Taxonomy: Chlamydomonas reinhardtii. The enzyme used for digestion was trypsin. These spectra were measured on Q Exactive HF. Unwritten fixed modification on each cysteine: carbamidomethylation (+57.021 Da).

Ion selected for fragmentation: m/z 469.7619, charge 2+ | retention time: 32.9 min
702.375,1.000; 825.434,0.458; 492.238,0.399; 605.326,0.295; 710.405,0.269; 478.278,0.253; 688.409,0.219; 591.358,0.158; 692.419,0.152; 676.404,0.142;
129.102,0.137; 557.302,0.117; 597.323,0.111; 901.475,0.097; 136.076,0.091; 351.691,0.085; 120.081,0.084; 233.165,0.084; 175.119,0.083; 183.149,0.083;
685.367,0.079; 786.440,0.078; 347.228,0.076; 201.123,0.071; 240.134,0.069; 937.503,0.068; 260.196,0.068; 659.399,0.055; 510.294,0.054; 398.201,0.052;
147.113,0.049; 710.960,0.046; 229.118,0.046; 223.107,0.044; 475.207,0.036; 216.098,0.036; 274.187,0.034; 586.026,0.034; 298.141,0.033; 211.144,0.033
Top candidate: IDLSYSLK
Reliability: very high, 99%
Modifications: none | Formula: C43H71N9O14 | Error: -3.0 ppm | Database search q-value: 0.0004 | Measured neutral mass: 937.509 Da
Annotated peaks:
702.375,1.000 = unassigned; 825.434,0.458 = y7; 492.238,0.399 = unassigned; 605.326,0.295 = unassigned; 710.405,0.269 = y6; 478.278,0.253 = unassigned; 688.409,0.219 = unassigned; 591.358,0.158 = unassigned; 692.419,0.152 = unassigned; 676.404,0.142 = unassigned;
129.102,0.137 = y1-H2O; 557.302,0.117 = unassigned; 597.323,0.111 = y5; 901.475,0.097 = unassigned; 136.076,0.091 = Y immonium; 351.691,0.085 = unassigned; 120.081,0.084 = unassigned; 233.165,0.084 = unassigned; 175.119,0.083 = unassigned; 183.149,0.083 = unassigned;
685.367,0.079 = unassigned; 786.440,0.078 = unassigned; 347.228,0.076 = y3; 201.123,0.071 = a2; 240.134,0.069 = unassigned; 937.503,0.068 = unassigned; 260.196,0.068 = y2; 659.399,0.055 = unassigned; 510.294,0.054 = y4; 398.201,0.052 = unassigned;
147.113,0.049 = y1; 710.960,0.046 = unassigned; 229.118,0.046 = b2; 223.107,0.044 = unassigned; 475.207,0.036 = unassigned; 216.098,0.036 = unassigned; 274.187,0.034 = unassigned; 586.026,0.034 = unassigned; 298.141,0.033 = unassigned; 211.144,0.033 = unassigned